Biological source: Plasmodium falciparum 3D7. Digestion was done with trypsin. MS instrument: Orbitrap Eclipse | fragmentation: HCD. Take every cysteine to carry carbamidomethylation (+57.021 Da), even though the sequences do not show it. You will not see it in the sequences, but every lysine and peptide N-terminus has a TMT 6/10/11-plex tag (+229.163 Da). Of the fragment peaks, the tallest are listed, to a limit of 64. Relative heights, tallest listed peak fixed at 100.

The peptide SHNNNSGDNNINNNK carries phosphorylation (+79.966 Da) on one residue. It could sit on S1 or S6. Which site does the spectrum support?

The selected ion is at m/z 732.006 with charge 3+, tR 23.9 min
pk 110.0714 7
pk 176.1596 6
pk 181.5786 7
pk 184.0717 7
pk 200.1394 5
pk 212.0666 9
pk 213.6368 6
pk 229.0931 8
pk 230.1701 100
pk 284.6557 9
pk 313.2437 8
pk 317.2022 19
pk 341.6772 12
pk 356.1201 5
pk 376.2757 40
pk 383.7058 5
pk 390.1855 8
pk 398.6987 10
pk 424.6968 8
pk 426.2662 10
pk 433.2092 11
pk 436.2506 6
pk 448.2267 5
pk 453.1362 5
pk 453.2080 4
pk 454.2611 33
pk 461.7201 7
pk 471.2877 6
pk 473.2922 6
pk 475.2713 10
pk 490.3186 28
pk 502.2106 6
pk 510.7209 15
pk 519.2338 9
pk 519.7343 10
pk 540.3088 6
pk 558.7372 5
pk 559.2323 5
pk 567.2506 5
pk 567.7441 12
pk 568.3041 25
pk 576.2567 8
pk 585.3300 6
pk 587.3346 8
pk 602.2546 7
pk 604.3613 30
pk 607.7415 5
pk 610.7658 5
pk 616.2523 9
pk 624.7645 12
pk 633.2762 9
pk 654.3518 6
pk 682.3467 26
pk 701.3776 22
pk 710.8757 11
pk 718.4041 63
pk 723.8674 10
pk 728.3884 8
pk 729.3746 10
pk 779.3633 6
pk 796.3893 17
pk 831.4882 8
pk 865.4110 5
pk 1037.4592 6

The location is S6: SHNNNS(+79.97)GDNNINNNK. Placement on S6 fits b2 at 454.2611, b3 at 568.3041 and b4 at 682.3467; placement on S1 does not.

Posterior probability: 0.99
Peak assignments: 110.0714 imm. H | 229.0931 int. NN | 230.1701 whole tag | 284.6557 b3++ | 317.2022 b1 | 341.6772 b4++ | 376.2757 y1 | 390.1855 b5-NH3++ | 398.6987 b5++ | 426.2662 a2 | 433.2092 b6-H3PO4++ | 436.2506 b2-H2O | 454.2611 b2 | 461.7201 b7-H3PO4++ | 473.2922 y2-NH3 | 490.3186 y2 | 519.2338 b8-H3PO4++ | 519.7343 b8-H3PO4++ 13C | 540.3088 a3 | 568.3041 b3 | 576.2567 b9-H3PO4++ | 587.3346 y3-NH3 | 604.3613 y3 | 633.2762 b10-H3PO4++ | 654.3518 a4 | 682.3467 b4 | 701.3776 y4-NH3 | 718.4041 y4 | 779.3633 b5-NH3 | 796.3893 b5 | 831.4882 y5 | 865.4110 b6-H3PO4 | 1037.4592 b8-H3PO4